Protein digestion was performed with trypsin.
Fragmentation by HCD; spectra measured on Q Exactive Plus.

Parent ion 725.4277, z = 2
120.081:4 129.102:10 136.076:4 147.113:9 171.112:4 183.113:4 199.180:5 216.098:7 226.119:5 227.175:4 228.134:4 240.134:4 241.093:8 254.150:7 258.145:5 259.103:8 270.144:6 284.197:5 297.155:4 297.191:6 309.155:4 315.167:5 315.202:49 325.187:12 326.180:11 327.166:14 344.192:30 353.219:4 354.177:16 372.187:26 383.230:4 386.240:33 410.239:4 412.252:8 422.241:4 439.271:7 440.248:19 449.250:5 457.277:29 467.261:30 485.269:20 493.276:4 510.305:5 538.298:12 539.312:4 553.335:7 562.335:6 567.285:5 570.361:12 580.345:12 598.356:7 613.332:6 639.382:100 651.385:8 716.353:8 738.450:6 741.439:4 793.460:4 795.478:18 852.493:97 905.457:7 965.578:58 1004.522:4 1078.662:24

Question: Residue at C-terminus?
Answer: It is lysine (K).

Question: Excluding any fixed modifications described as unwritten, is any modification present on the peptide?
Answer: None.

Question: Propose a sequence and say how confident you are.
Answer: GGSGLLLGGVPGVAPAK
Confidence: 99%

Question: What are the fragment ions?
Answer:
129.102,y1-H2O
147.113,y1
171.112,internal GL
199.180,internal LL-CO
227.175,internal LL
228.134,internal LGG
240.134,internal APA
241.093,b4-H2O
254.150,internal GVP
258.145,internal SGL
259.103,b4
284.197,internal GLL
297.191,y3-H2O
315.167,internal GSGL
315.202,y3
325.187,internal PGVA
344.192,a5
353.219,internal VPGV
354.177,b5-H2O
372.187,b5
386.240,y4
422.241,internal PGVAP
457.277,a6
467.261,b6-H2O
485.269,b6
493.276,internal PGVAPA
570.361,a7
580.345,b7-H2O
598.356,b7
639.382,y7
738.450,y8
793.460,b10-H2O
795.478,y9
852.493,y10
965.578,y11
1078.662,y12

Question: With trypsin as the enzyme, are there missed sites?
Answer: Missed cleavages: none.